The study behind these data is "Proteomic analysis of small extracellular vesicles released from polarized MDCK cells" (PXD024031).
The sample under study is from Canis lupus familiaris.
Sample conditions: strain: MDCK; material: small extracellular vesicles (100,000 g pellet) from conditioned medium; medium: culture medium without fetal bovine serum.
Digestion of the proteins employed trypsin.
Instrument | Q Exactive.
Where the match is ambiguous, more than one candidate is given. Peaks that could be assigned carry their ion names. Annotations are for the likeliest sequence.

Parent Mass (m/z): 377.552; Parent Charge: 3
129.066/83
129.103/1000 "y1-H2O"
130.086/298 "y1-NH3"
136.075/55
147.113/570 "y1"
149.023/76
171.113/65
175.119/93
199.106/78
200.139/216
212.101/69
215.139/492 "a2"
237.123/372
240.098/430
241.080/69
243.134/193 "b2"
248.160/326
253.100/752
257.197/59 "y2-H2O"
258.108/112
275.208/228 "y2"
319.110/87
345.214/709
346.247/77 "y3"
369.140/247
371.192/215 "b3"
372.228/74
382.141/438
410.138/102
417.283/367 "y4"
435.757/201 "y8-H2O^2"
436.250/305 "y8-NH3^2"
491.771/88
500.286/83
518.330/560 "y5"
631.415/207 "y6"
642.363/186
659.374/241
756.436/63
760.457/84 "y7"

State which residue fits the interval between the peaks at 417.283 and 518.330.
The peaks are 101.047 apart, matching threonine (T) with residue mass 101.048.

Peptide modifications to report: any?
The answer is no.

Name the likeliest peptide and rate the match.
1. IEQELTAAKK, very high

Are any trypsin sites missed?
Total missed: 1 (after K9).